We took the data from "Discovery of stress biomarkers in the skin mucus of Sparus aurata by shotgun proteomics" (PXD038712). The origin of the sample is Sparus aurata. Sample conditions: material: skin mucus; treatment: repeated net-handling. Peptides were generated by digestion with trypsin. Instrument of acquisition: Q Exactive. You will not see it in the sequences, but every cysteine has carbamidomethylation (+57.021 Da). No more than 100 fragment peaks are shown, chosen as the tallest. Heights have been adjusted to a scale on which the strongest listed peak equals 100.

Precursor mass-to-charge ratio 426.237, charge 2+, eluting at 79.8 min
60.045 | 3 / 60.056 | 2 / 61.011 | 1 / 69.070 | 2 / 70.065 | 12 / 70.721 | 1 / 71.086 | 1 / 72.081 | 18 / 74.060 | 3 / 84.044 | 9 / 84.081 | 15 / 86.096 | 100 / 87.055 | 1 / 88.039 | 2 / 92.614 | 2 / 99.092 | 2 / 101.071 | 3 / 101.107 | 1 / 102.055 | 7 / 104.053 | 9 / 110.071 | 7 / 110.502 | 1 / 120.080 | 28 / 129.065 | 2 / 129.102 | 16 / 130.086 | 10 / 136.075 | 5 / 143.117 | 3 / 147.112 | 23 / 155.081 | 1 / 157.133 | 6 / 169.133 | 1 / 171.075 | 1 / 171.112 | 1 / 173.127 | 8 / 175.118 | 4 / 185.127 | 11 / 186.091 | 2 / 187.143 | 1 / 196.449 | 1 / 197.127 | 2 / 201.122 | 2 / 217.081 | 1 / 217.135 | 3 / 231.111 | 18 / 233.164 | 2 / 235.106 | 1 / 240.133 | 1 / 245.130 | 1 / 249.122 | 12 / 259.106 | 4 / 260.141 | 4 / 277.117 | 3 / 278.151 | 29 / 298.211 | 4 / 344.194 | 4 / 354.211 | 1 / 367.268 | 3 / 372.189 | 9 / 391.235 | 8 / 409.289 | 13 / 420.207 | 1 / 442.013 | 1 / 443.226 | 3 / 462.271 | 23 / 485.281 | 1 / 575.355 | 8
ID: EFLALMK (0.65); alternatively EFIAIMK (0.30)
The sequence fits with Ile and with Leu.
Fragment annotation (top candidate): 147.11 (y1), 278.15 (y2), 391.24 (y3), 462.27 (y4), 575.36 (y5), 277.12 (b2), 129.10 (y1-H2O), 130.09 (y1-NH3), 260.14 (y2-H2O), 259.11 (b2-H2O), 372.19 (b3-H2O), 443.23 (b4-H2O), 102.06 (a1), 249.12 (a2), 157.13 (internal-LA-CO), 185.13 (internal-LA), 217.14 (internal-LM-CO), 245.13 (internal-LM), 298.21 (internal-LAL), 84.04 (imm. E-H2O), 84.08 (imm. K-NH3), 86.10 (imm. L/I), 101.11 (imm. K), 104.05 (imm. M), 120.08 (imm. F)